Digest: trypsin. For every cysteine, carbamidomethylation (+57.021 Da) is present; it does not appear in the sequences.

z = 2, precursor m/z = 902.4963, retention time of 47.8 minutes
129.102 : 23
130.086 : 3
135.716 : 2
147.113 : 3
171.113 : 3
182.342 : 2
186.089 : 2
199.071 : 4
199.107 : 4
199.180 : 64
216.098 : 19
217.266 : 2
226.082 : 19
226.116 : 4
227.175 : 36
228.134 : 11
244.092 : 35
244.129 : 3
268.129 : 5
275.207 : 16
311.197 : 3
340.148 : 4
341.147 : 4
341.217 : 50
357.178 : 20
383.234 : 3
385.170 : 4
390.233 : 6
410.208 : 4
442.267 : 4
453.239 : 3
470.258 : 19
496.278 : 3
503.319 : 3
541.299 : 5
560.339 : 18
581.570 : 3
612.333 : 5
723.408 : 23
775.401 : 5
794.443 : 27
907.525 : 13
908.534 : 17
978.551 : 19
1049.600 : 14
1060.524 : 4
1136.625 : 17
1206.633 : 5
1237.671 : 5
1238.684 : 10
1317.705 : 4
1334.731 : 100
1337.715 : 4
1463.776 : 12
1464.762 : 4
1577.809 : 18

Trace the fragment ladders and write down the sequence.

The uncharged mass of the precursor at m/z 902.4963 (2+) is 1802.978 Da.

y ladder, read from the C-terminal end, beginning with water plus a proton (19.018):
y1 147.113: +128.095 = K
y2 275.207: +128.094 = K
y3 390.233: +115.026 = D
y4 503.319: +113.086 = L/I
y5 560.339: +57.020 = G
y6 723.408: +163.069 = Y
y7 794.443: +71.035 = A
y8 907.525: +113.082 = L/I
y9 978.551: +71.026 = A
y10 1049.600: +71.049 = A
y11 1136.625: +87.025 = S
y12 1237.671: +101.046 = T
y13 1334.731: +97.060 = P
y14 1463.776: +129.045 = E
y15 1577.809: +114.033 = N
Intact peptide (MH+) less the final y ion: 226.18 = a mass that would fit L/I + L/I

b series, N-terminal residue first, counted from a proton (1.007):
b2 227.175: +226.168 = a mass that would fit L/I + L/I
b3 341.217: +114.042 = N
b4 470.258: +129.041 = E

Partial sequence: <226.168>NEPTSAALAYGLDKK. L stands for leucine or isoleucine, which have the same mass.

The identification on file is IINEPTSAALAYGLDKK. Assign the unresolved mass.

- II: calculated 226.168, observed 226.168
Calculated mass 1802.978 Da; observed 1802.978 Da.

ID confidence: 99%
Annotation: y1 +K 147.113, y2 +K 275.207, y3 +D 390.233, y4 +L 503.319, y5 +G 560.339, y6 +Y 723.408, y7 +A 794.443, y8 +L 907.525, y9 +A 978.551, y10 +A 1049.600, y11 +S 1136.625, y12 +T 1237.671, y13 +P 1334.731, y14 +E 1463.776, y15 +N 1577.809, b2 +II 227.175, b3 +N 341.217, b4 +E 470.258, y1-H2O 129.102, y1-NH3 130.086, y13-NH3 1317.705, b4-NH3 453.239, a2 199.180, a4 442.267, internal-GL 171.113, internal-PT 199.107, internal-NE-CO 216.098, internal-NE-H2O 226.082, internal-IN 228.134, internal-NE 244.092, internal-DK 244.129, internal-NEP 341.147, internal-INE 357.178, internal-PTSAAL 541.299